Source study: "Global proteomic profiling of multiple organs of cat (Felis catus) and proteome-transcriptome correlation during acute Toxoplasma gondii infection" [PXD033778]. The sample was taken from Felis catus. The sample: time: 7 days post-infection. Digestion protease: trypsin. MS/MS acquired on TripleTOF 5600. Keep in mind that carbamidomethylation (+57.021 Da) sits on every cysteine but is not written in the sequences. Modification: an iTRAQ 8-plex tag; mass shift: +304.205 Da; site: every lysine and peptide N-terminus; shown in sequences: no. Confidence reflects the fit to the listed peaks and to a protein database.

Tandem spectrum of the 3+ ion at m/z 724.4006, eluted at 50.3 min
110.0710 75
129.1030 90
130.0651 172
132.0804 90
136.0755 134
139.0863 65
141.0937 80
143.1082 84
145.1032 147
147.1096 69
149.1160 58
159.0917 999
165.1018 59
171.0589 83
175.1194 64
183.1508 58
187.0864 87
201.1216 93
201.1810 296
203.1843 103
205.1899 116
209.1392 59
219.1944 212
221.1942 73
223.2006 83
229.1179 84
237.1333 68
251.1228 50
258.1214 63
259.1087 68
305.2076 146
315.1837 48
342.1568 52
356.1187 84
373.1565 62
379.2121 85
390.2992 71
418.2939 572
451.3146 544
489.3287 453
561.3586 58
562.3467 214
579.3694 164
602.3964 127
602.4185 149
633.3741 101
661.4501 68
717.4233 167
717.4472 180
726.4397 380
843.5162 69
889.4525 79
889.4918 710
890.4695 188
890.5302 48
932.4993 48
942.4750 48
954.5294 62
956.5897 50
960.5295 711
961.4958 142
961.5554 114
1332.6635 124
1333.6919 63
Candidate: LALDGDAWADIFQK
Estimated confidence: very strong, 99%
Other candidates: none in contention
Elemental formula: C86[13C]14H155N23[15N]2O28
Monoisotopic mass: 2170.1884 Da
Intensity explained: 56%
Backbone bonds with an ion: 10 of 13
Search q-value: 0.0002
Source protein: Phospholipase B-like (PLBD2, A0ABI7XRM0)
Position in protein: 355-368
Taxon: Felis catus
Neutral mass: 2170.180 Da
Order not shown by the fragments: G5-D6, W8-D10
Fragment assignments: 451.3146 = y1; 579.3694 = y2; 726.4397 = y3; 418.2939 = b1; 489.3287 = b2; 602.4185 = b3; 717.4472 = b4; 889.4918 = b6; 960.5295 = b7; 1332.6635 = b10; 561.3586 = y2-H2O; 562.3467 = y2-NH3; 390.2992 = a1; 201.1216 = internal LD-CO; 229.1179 = internal LD; 258.1214 = internal AW; 159.0917 = immonium W